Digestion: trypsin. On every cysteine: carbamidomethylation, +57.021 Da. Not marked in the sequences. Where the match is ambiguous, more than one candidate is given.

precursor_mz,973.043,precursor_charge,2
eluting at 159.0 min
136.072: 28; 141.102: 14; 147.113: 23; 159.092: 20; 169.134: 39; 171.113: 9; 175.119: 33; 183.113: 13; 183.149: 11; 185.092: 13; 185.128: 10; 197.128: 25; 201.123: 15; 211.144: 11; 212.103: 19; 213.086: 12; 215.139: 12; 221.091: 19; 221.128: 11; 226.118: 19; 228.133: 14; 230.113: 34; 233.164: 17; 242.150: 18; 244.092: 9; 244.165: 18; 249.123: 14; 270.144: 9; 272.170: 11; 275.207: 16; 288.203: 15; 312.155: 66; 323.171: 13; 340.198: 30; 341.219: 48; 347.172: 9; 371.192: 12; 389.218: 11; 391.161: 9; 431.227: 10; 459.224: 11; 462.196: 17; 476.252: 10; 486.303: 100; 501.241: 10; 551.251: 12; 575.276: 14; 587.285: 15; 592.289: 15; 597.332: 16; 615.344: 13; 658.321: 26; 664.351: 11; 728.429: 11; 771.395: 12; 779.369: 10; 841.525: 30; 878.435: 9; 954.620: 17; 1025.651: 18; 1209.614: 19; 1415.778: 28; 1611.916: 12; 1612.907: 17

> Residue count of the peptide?
Number of residues: 17.

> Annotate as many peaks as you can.
486.303 y4; 312.155 int PVD; 340.198 int PNK; 1415.778 y12; 658.321 int PVDFQA; 147.113 y1; 221.091 b2; 462.196 int DFQA; 1612.907 y14 iso1; 275.207 y2; 597.332 y5-H2O; 587.285 int PVDFQ; 615.344 y5; 1611.916 y14; 728.429 y6; 459.224 int PVDF; 431.227 b4; 391.161 int DFQ; 347.172 int FQA

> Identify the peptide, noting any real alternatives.
YGLPVDFQAILLEPNKK (confidence 99%)